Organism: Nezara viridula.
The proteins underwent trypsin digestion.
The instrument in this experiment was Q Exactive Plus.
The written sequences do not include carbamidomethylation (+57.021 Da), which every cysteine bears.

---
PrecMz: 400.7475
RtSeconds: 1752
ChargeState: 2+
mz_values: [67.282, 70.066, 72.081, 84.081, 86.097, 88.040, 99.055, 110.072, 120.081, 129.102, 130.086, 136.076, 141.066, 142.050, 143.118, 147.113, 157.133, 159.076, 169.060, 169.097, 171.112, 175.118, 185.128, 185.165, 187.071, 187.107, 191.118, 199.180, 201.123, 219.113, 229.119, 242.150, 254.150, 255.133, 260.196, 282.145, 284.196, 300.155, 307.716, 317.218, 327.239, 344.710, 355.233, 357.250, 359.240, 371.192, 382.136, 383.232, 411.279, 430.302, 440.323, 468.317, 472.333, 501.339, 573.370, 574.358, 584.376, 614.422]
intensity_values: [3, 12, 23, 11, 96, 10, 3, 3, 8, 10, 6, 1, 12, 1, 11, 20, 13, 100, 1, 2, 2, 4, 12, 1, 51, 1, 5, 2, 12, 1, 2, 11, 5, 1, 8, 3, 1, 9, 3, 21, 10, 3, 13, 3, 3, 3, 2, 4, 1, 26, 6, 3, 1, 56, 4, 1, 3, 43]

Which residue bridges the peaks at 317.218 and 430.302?
Taking the difference yields 113.084, in agreement with leucine or isoleucine (L/I), residue mass 113.084.

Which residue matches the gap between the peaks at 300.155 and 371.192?
The observed gap, 71.037, agrees with the residue mass of alanine (A), 71.037.

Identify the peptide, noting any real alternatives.
1) DALALGIK - 0.99

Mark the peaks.
84.081 = immonium K-NH3 | 86.097 = immonium L/I | 88.040 = a1 | 129.102 = y1-H2O | 130.086 = y1-NH3 | 143.118 = LG-CO internal | 147.113 = y1 | 157.133 = AL-CO internal | 159.076 = a2 | 169.060 = b2-H2O | 171.112 = LG internal | 185.128 = AL internal | 187.071 = b2 | 242.150 = ALG internal | 260.196 = y2 | 282.145 = b3-H2O | 284.196 = LGI internal | 300.155 = b3 | 307.716 = y6++ | 317.218 = y3 | 355.233 = LALG internal | 371.192 = b4 | 430.302 = y4 | 501.339 = y5 | 614.422 = y6

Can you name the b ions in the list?
b2, b3 and b4.

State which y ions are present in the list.
y1, y2, y3, y4, y5 and y6.